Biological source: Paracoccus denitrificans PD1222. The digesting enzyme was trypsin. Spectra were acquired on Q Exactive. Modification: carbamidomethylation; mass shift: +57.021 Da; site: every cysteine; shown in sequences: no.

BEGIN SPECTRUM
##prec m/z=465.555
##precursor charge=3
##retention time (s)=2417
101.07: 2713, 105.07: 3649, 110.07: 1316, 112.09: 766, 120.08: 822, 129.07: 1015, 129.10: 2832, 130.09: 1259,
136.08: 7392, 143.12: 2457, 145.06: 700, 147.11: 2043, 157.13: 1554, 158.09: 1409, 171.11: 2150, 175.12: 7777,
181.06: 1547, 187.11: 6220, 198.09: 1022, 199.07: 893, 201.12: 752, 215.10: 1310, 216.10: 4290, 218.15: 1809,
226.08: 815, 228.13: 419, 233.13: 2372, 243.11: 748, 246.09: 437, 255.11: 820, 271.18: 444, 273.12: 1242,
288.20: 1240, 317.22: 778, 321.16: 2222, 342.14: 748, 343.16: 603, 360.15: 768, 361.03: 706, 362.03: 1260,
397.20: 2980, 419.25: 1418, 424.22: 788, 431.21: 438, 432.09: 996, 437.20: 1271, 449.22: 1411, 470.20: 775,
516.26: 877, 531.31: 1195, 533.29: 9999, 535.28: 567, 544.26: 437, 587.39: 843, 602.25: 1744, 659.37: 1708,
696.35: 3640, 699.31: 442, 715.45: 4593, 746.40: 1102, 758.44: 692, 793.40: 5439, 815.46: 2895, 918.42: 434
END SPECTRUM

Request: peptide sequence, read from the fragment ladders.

Given a precursor m/z of 465.555 and a charge of 3+, the neutral mass equals 1393.643 Da.

The y ladder begins at 19.018 (water plus a proton) and is read from the C-terminus:
y1 175.12: +156.10 = R
y2 288.20: +113.08 = L/I
y3 419.25: +131.05 = M
y4 533.29: +114.04 = N
y5 696.35: +163.06 = Y
y6 793.40: +97.05 = P
Step from the final y ion to the whole peptide (MH+): 601.25 = a stretch that the mass alone does not identify

From a start of one proton (1.007), the b ions read from the N-terminal end:
b2 216.10: +215.09 = a gap that fits N + T, or Q + S (order open)
b3 273.12: +57.02 = G
b4 360.15: +87.03 = S
b6 602.25: +242.10 = a gap that fits N + Q (order open)
b7 699.31: +97.06 = P

Putting the steps together: <gap 215.09>GS<gap 242.10>PYNMLR. This is not a full sequence. Read L as L or I.

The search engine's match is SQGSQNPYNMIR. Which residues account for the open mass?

215.09 Da is SQ, whose residues add up to 215.091.
242.10 Da is QN, whose residues add up to 242.102.
The peptide's calculated mass is 1393.641 Da.

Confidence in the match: 0.99
Peak labels: 101.07 -> imm Q, 112.09 -> imm R-NH3, 136.08 -> imm Y, 145.06 -> int. GS, 158.09 -> y1-NH3, 175.12 -> y1, 198.09 -> b2-H2O, 199.07 -> b2-NH3, 216.10 -> b2, 243.11 -> int. QN, 246.09 -> int. NM, 255.11 -> b3-H2O, 271.18 -> y2-NH3, 273.12 -> b3, 288.20 -> y2, 342.14 -> b4-H2O, 360.15 -> b4, 397.20 -> y6 2+, 419.25 -> y3, 470.20 -> b5-H2O, 516.26 -> y4-NH3, 533.29 -> y4, 602.25 -> b6, 696.35 -> y5, 699.31 -> b7, 793.40 -> y6